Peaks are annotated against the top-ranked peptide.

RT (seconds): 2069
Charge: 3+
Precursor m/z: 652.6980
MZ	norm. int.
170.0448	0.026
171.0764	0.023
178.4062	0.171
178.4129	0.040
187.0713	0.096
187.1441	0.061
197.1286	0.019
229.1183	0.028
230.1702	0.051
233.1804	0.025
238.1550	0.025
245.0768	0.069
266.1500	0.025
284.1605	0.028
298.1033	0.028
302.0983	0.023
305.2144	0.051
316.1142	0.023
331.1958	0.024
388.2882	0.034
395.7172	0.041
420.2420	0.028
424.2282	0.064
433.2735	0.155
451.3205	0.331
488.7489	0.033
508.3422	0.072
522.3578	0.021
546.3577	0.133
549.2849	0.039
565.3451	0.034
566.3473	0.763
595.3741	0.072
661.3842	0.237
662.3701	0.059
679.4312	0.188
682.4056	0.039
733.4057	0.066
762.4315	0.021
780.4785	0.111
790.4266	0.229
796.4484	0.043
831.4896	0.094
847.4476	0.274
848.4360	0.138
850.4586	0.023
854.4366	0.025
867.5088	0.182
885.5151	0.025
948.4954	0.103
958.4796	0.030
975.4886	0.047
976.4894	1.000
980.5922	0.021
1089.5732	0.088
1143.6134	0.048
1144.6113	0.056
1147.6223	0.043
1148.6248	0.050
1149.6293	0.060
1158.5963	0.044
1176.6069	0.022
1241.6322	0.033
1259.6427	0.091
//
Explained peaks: 451.3205 is y1+ +K[+304.2071], 566.3473 is y2+ +D, 679.4312 is y3+ +I, 780.4785 is y4+ +T, 867.5088 is y5+ +S, 980.5922 is y6+ +I, 433.2735 is b1+ +[+304.2071]-Q, 546.3577 is b2+ +L, 661.3842 is b3+ +D, 790.4266 is b4+ +E, 847.4476 is b5+ +G, 976.4894 is b6+ +E, 1089.5732 is b7+ +I, 1176.6069 is b8+ +S, 1149.6293 is y8-NH3+, 958.4796 is b6-H2O+, 1158.5963 is b8-H2O+, 1259.6427 is b9-H2O+, 762.4315 is a4+, 948.4954 is a6+, 187.0713 is internal EG, 229.1183 is internal LD, 245.0768 is internal DE, 298.1033 is internal EGE-H2O, 302.0983 is internal DEG, 316.1142 is internal EGE, 305.2144 is cleaved tag
Candidate peptides:
1. [+304.2071]-QLDEGEISTIDK[+304.2071] | 0.99
Modified residues: a TMTpro tag on the N-terminus and a TMTpro tag on K12; Elemental formula: C72[13C]14H144N16[15N]4O30; Calculated monoisotopic mass: 1955.0708 Da; Cleavages seen: 11 of 11; Protein match: Prolyl 4-hydroxylase subunit alpha-1 (P4HA1, P13674); Position in protein: 193-204; Taxon: Homo sapiens

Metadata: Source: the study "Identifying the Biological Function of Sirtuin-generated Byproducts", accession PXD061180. The material is from Homo sapiens. The sample: strain: HCT116; material: cell lysate; extract: soluble fraction after 48-58 °C heat gradient; multiplexed treatments: water control, O-acetyl-ADP-ribose, ADP-ribose, nicotinamide, NAD, AMP (1 mM each). Proteins were cut into peptides with trypsin. For these measurements the instrument was Orbitrap Fusion Lumos and fragmentation was done by HCD.